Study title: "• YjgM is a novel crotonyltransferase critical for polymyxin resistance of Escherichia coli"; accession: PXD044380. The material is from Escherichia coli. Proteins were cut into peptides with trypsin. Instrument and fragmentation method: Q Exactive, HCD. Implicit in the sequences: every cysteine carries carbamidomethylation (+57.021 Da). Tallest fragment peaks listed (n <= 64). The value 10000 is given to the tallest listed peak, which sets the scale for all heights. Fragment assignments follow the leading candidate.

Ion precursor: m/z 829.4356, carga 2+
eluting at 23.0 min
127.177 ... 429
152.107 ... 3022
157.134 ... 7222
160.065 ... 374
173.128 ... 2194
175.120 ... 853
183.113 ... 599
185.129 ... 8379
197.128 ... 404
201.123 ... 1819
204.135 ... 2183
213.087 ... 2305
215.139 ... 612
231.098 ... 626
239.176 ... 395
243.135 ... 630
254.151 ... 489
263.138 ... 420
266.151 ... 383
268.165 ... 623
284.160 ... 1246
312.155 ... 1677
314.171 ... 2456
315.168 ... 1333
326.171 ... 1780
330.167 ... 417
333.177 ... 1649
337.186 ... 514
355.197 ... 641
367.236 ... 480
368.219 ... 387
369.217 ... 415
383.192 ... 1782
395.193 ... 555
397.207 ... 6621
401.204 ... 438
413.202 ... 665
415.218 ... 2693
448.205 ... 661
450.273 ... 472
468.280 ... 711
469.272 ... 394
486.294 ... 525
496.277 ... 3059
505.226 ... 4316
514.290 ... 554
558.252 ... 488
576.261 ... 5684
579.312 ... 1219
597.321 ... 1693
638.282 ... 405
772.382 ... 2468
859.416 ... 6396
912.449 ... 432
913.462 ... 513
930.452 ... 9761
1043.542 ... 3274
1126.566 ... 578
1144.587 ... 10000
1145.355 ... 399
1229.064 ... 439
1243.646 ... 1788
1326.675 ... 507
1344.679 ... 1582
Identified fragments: {"y2+ +GK": 204.14, "y3+ +E": 333.18, "y4+ +D": 448.21, "y5+ +G": 505.23, "y6+ +A": 576.26, "y7+ +K(+68.03)": 772.38, "y8+ +S": 859.42, "y9+ +A": 930.45, "y10+ +I": 1043.54, "y11+ +T": 1144.59, "y12+ +V": 1243.65, "b2+ +AL": 185.13, "b3+ +E": 314.17, "b4+ +T": 415.22, "b5+ +V": 514.29, "y3-H2O+": 315.17, "y6-H2O+": 558.25, "y9-H2O+": 912.45, "y11-H2O+": 1126.57, "b4-H2O+": 397.21, "b5-H2O+": 496.28, "b6-H2O+": 597.32, "a2+": 157.13, "a5+": 486.29, "int. TV-CO": 173.13, "int. TV-H2O": 183.11, "int. TI-H2O": 197.13, "int. TV": 201.12, "int. ET-H2O": 213.09, "int. TI": 215.14, "int. ET": 231.10, "int. LE": 243.14, "int. SK(+68.03)-H2O": 266.15, "int. K(+68.03)A": 268.17, "int. SK(+68.03)": 284.16, "int. ETV-H2O": 312.16, "int. ETV": 330.17, "int. ASK(+68.03)-H2O": 337.19, "int. ASK(+68.03)": 355.20, "int. IASK(+68.03)": 468.28}
Assignment: ALETVTIASK(+68.03)AGDEGK (fairly confident, 90%)
Elemental formula: C71H120N18O27 | Calculated monoisotopic mass: 1656.8570 Da | Intensity explained: 84% | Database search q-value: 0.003 | Protein match: Large ribosomal subunit protein bL9 (rplI, P0A7R3) | Peptide ends: one end was not made by the enzyme